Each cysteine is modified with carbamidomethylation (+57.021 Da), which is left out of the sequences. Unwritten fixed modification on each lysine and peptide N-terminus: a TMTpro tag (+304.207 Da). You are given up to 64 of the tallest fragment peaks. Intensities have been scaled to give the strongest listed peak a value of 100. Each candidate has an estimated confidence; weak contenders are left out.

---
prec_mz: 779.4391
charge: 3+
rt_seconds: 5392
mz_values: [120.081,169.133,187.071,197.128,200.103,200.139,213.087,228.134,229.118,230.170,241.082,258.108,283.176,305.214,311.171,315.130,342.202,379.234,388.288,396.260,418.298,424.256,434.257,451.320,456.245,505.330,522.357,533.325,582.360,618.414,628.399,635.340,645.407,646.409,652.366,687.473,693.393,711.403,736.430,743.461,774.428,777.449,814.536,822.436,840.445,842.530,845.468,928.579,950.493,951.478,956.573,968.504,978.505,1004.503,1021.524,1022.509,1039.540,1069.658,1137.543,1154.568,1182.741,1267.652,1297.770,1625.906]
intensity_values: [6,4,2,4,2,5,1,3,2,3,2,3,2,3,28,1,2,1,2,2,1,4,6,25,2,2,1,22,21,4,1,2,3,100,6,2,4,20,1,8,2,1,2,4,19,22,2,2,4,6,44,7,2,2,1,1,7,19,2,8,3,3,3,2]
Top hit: EVIPVNILDAQEEMK, probability 99%
Monoisotopic mass: 2335.2954 Da | Error: +0.0 ppm | Bond coverage: 14 of 14 | Measured neutral mass: 2335.295 Da | Residues the ladder does not order: none
Ions assigned: 646.409 = b3 | 956.573 = b6 | 311.171 = internal PVN | 451.320 = y1 | 842.530 = b5 | 533.325 = b2 | 582.360 = y2 | 711.403 = y3 | 840.445 = y4 | 1069.658 = b7 | 743.461 = b4 | 1154.568 = y7 | 1039.540 = y6 | 968.504 = y5 | 434.257 = b1 | 652.366 = internal PVNILD | 951.478 = y5-17 | 200.139 = internal NI-28 | 618.414 = a3 | 424.256 = internal IPVN | 822.436 = y4-18 | 950.493 = y5-18 | 197.128 = internal PV | 693.393 = y3-18 | 169.133 = internal PV-28 | 1297.770 = b9 | 228.134 = internal NI | 1182.741 = b8 | 1267.652 = y8 | 305.214 = whole tag | 258.108 = internal QE | 814.536 = a5 | 1137.543 = y7-17 | 200.103 = internal AQ | 505.330 = a2 | 229.118 = internal LD | 928.579 = a6 | 456.245 = internal NILD | 342.202 = internal ILD | 1625.906 = b12 | 187.071 = internal DA | 1022.509 = y6-17 | 315.130 = internal DAQ | 628.399 = b3-18 | 1021.524 = y6-18

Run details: The sample under study is from Rattus norvegicus. Experimental condition: material: hippocampus; time: young adult (8 weeks old at start); tmt mix: ethanol gavage and water gavage rats; fraction: 23. Enzymatic digestion was performed using trypsin. For these measurements the instrument was Q Exactive HF.